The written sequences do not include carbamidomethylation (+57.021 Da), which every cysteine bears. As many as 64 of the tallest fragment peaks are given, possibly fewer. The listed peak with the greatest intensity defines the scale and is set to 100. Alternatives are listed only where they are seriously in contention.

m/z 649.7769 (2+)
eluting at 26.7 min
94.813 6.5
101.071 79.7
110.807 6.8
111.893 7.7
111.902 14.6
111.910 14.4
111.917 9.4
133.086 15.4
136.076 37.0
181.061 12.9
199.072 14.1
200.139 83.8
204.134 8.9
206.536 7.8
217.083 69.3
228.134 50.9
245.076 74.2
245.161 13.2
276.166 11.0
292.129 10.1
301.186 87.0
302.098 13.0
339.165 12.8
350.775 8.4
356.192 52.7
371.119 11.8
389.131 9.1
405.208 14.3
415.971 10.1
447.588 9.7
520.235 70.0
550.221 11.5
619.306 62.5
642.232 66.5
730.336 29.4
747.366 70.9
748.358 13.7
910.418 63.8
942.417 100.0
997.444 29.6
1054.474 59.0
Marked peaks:
mz,ion
101.07,Imm-Q
136.08,Imm-Y
200.14,int QV-CO
217.08,a2
228.13,int QV
245.08,b2
276.17,y2
292.13,int YQ
302.10,b3
371.12,b4-H2O
389.13,b4
405.21,y3
520.24,y4
619.31,y5
730.34,y6-NH3
747.37,y6
910.42,y7
997.44,y8
1054.47,y9
Potential peptides:
1. DEGSYQVDETR - 99%
Elemental formula: C52H79N15O24 | Bond coverage: 8 of 10 | Precursor neutral mass: 1297.539 Da | Order not fixed by the main ion series: D1-E2, T10-R11

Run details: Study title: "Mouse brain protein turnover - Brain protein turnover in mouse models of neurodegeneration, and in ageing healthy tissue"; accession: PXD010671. Organism of origin: Mus musculus. Experimental condition: medium: heavy lysine (13C6-lysine) diet. Protease: trypsin. The spectra come from Q Exactive, and fragmentation was by HCD.